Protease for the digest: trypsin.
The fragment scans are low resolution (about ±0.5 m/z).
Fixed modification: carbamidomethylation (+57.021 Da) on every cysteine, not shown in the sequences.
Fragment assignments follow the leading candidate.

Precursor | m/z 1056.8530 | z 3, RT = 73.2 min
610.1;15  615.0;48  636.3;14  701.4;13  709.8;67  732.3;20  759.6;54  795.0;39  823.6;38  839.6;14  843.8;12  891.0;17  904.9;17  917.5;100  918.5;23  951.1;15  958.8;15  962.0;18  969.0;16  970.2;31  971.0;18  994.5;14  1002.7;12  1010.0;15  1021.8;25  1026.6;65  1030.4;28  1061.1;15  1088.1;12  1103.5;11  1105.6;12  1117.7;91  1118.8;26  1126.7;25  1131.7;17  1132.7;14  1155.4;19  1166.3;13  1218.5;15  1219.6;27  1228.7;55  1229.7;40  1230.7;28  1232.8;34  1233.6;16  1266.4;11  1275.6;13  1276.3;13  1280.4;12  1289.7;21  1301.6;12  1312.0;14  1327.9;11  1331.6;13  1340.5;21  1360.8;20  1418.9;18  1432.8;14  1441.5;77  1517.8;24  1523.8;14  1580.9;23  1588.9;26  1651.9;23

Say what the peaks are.
- 732.3: y6
- 917.5: y8
- 1117.7: y10
- 1232.8: y11
- 1360.8: y12
- 1523.8: y13
- 1580.9: y14
- 1651.9: y15
- 1088.1: y20^2
- 1166.3: y21^2
- 994.5: b8
- 1131.7: b9
- 610.1: b10^2
- 1289.7: b11
- 1418.9: b12
- 709.8: b12^2
- 1517.8: b13
- 759.6: b13^2
- 1588.9: b14
- 795.0: b14^2
- 823.6: b15^2
- 904.9: b16^2
- 969.0: b17^2
- 1026.6: b18^2
- 1126.7: b20^2
- 1155.4: b21^2
- 1275.6: b23^2
- 1340.5: b24^2
- 1441.5: b26^2
- 1061.1: b19-H2O^2
- 918.5: y8 isotope
- 1118.8: y10 isotope
- 1132.7: b9 isotope
- 1233.6: y11 isotope

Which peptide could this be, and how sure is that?
[Gln->pyro-Glu]-QILELEERHSAEVAGYQDSIGQLESDLR
Probability: 99%